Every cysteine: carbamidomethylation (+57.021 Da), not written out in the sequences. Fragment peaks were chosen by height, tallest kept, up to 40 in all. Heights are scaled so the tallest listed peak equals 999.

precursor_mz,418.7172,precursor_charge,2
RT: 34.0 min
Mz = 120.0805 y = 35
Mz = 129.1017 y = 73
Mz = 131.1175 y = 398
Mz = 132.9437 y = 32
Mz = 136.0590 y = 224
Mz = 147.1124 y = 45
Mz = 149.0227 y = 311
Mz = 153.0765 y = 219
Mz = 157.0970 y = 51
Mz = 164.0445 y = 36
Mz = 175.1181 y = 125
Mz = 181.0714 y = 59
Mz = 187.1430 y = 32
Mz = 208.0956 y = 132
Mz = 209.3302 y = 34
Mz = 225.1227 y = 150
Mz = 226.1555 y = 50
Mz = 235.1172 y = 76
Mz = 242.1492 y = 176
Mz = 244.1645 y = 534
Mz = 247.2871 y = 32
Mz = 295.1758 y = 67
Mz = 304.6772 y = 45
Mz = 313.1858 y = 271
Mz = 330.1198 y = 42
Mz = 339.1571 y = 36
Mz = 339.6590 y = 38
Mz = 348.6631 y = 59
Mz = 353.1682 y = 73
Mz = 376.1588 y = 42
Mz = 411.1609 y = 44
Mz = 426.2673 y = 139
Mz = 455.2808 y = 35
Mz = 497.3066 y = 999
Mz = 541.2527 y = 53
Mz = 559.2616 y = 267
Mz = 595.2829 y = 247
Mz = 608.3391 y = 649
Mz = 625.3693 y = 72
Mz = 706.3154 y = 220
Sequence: LQAIS[Phospho]PK
Certainty: tentative, 50%
Runners-up: LQALS[Phospho]PK (tentative, 50%)
Leucine and isoleucine cannot be told apart here.
Ion assignments for the leading candidate: y1-H2O at 129.1017, y1 at 147.1124, b2-NH3 at 225.1227, y2-H2O at 226.1555, b2 at 242.1492, y2 at 244.1645, b3-H2O at 295.1758, b3 at 313.1858, y6-H2O²⁺ at 353.1682, y3 at 411.1609, b4 at 426.2673, y5-H3PO4 at 497.3066, y5 at 595.2829, y6-H3PO4 at 625.3693, y6-NH3 at 706.3154

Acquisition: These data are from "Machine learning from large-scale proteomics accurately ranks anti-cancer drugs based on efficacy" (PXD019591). Origin (species): Homo sapiens. Conditions of this sample: material: cancer cell line. The sample was digested using trypsin. The peptides were measured on Q Exactive Plus.